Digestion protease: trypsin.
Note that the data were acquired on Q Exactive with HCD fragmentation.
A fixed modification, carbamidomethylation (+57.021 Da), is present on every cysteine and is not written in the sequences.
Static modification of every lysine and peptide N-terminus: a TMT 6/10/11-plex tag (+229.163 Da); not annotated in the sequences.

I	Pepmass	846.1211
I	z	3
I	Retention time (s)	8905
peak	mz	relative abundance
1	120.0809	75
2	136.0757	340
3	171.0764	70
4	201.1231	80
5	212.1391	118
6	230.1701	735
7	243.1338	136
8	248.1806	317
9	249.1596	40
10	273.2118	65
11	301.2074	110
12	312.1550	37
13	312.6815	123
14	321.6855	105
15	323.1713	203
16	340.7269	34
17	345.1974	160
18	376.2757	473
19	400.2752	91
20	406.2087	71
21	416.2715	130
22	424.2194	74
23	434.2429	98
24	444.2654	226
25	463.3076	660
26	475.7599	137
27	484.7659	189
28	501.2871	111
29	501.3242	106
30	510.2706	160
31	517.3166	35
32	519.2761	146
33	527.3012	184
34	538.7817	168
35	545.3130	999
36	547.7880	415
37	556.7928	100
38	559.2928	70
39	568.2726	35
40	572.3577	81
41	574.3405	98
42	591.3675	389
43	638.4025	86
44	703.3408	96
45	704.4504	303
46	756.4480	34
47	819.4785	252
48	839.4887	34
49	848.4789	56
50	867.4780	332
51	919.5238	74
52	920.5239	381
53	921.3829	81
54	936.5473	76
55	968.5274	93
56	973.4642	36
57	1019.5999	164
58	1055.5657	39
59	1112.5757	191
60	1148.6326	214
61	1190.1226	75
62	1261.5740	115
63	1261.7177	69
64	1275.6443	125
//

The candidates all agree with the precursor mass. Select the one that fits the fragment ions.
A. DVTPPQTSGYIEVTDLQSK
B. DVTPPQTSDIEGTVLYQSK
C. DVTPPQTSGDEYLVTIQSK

The peptide is DVTPPQTSGYIEVTDLQSK (A).

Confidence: near certain
Annotation: 376.28: y1+, 463.31: y2+, 591.37: y3+, 704.45: y4+, 819.48: y5+, 920.52: y6+, 1019.60: y7+, 1148.63: y8+, 1261.72: y9+, 345.20: b1+, 444.27: b2+, 545.31: b3+, 867.48: b6+, 968.53: b7+, 1055.57: b8+, 1112.58: b9+, 1275.64: b10+, 574.34: y3-NH3+, 527.30: b3-H2O+, 416.27: a2+, 517.32: a3+, 201.12: internal-VT, 243.13: internal-IE, 323.17: internal-PPQ, 424.22: internal-TPPQ, 568.27: internal-PPQTSG, 136.08: Imm-Y, 230.17: intact tag